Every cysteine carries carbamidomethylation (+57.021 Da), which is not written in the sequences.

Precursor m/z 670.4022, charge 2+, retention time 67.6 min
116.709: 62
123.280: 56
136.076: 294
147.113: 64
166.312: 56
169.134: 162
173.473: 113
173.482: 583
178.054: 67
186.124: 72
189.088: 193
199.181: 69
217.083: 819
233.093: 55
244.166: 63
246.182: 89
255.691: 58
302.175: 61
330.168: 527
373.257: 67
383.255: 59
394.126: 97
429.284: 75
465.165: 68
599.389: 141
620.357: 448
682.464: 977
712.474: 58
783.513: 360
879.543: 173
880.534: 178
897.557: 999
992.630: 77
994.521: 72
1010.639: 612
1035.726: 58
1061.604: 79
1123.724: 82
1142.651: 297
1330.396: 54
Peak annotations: y3 373.257, y6 682.464, y7 783.513, y8 897.557, y9 1010.639, y10 1123.724, b2 217.083, b3 330.168, y7-18^2 383.255, y8-18 879.543, y8-17 880.534, y9-18 992.630, a2 189.088, a3 302.175
Proposed peptide: SEILNTPIVVVR (0.99)
Elemental formula: C60H106N16O18
Theoretical neutral mass: 1338.7871 Da
Error: +2.0 ppm
Backbone bonds with an ion: 6 of 11
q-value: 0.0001
Protein match: Cobyrinic acid a,c-diamide synthase family protein (DVU_1438, Q72C46)
Position in protein: 296-307
Observed mass: 1338.790 Da
Probably mixed in: YDDAYLGIGKPK/2 at m/z 670.35, with y1 147.113, y2 244.166, b3 394.126, y4 429.284, b4 465.165, y6 599.389, y7 712.474, y10 1061.604

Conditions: In terms of species, the sample is from Nitratidesulfovibrio vulgaris str. Hildenborough. Experimental condition: strain: Hildenborough DSM 644; material: whole cell pellet; treatment: no sulfamethoxazole; dose: 0 µM; medium: hydrogen, acetate, sulfate; time: day 31, late stationary phase; extract: tryptic digest of crude extract. The digest was prepared with trypsin. The instrument in this experiment was Orbitrap Fusion; ions were fragmented by HCD.